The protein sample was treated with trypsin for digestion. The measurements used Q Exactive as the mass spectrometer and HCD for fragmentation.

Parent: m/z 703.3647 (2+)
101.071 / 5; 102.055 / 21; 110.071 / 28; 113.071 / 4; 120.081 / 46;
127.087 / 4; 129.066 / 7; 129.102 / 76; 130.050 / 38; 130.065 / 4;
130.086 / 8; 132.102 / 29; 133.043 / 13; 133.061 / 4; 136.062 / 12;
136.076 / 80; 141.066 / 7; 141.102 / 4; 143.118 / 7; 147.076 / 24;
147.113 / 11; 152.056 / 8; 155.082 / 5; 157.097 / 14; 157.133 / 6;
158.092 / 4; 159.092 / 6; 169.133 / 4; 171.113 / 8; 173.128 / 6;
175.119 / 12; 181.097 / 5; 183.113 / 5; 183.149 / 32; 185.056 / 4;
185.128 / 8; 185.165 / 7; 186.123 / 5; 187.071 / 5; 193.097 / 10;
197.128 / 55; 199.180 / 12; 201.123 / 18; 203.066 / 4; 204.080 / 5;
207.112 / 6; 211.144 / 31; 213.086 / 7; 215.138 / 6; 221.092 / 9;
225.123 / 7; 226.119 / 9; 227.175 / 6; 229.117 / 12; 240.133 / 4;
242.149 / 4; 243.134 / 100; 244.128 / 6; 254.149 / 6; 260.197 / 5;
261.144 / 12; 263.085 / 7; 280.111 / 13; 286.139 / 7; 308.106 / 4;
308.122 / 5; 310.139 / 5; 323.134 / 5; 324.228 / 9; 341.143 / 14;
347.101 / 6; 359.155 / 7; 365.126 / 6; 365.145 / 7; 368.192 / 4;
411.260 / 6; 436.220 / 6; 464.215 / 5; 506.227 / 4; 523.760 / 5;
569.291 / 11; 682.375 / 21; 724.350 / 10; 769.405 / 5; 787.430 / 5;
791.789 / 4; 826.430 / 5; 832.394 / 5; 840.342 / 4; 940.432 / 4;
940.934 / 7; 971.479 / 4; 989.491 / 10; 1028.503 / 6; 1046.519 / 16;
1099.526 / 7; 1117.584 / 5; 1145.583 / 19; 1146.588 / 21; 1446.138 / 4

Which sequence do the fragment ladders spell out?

Precursor: m/z 703.3647; charge: 2+; neutral mass: 1404.715 Da.

y series, read from the C-terminus, beginning at water plus a proton (19.018):
y1 132.102: +113.084 = L/I
y2 261.144: +129.042 = E
y? 724.350: +463.206 = unidentified residues
Difference between MH+ and the last y ion: 681.37 = unidentified residues

b series, reading in from the N-terminus, initial value a proton (1.007):
b? 359.155: +358.148 = unidentified residues
b? 569.291: +210.136 = a gap, perhaps L/I + P
b? 682.375: +113.084 = L/I
b? 769.405: +87.030 = S
b? 826.430: +57.025 = G
b? 989.491: +163.061 = Y
b? 1046.519: +57.028 = G
b? 1145.583: +99.064 = V
Remainder from the last b ion to MH+ minus water: 242.13 = a gap, perhaps E + L/I, or K + N

Reading, N- to C-terminus: [358.148][210.136]LSGYGVEL (unresolved stretches are given as masses). Each L may be isoleucine.

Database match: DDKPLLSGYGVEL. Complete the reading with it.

Gap 358.148 -> DDK (358.149)
Gap 210.136 -> PL (210.137)
The peptide's calculated mass is 1404.714 Da.

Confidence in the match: 0.98
Annotated peaks:
243.134,y2-H2O+
136.076,Imm-Y
132.102,y1+
1146.588,b11+ isotope
102.055,Imm-E
682.375,b6+
1145.583,b11+
1046.519,b10+
341.143,b3-H2O+
261.144,y2+
569.291,b5+
989.491,b9+
724.350,y7+
324.228,PLL internal
365.145,SGYG internal
286.139,GVE internal
359.155,b3+
411.260,PLLS internal
1028.503,b10-H2O+
1117.584,a11+
523.760,b10++
769.405,b7+
826.430,b8+
308.122,SGY internal
971.479,b9-H2O+
203.066,a2+